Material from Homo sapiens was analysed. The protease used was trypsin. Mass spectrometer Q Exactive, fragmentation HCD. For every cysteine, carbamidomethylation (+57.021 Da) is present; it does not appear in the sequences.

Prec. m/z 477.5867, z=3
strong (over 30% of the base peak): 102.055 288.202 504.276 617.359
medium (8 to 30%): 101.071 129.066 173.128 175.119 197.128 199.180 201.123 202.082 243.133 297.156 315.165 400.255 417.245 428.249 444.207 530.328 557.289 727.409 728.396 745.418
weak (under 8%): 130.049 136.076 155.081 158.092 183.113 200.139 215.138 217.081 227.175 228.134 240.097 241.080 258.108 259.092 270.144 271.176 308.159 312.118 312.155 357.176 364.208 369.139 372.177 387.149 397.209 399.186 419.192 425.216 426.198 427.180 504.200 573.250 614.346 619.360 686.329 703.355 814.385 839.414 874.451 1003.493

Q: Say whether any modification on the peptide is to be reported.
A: Negative.

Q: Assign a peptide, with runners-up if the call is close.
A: ISNLEEQLSEIR (0.99)

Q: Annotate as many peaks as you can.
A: 175.119 [y1], 288.202 [y2], 417.245 [y3], 504.276 [y4], 617.359 [y5], 745.418 [y6], 874.451 [y7], 1003.493 [y8], 201.123 [b2], 315.165 [b3], 428.249 [b4], 557.289 [b5], 686.329 [b6], 814.385 [b7], 158.092 [y1-17], 271.176 [y2-17], 727.409 [y6-18], 728.396 [y6-17], 364.208 [y6-18(2+)], 183.113 [b2-18], 297.156 [b3-18], 173.128 [a2], 400.255 [a4], 200.139 [NL-28 internal], 202.082 [SN internal], 215.138 [LE-28 internal], 217.081 [SE internal], 228.134 [NL internal], 240.097 [EQ-18 internal], 241.080 [EE-18 internal], 243.133 [LE internal], 258.108 [EQ internal], 259.092 [EE internal], 357.176 [NLE internal], 369.139 [EEQ-18 internal], 372.177 [LEE internal], 387.149 [EEQ internal], 444.207 [SNLE internal], 101.071 [imm(Q)], 102.055 [imm(E)]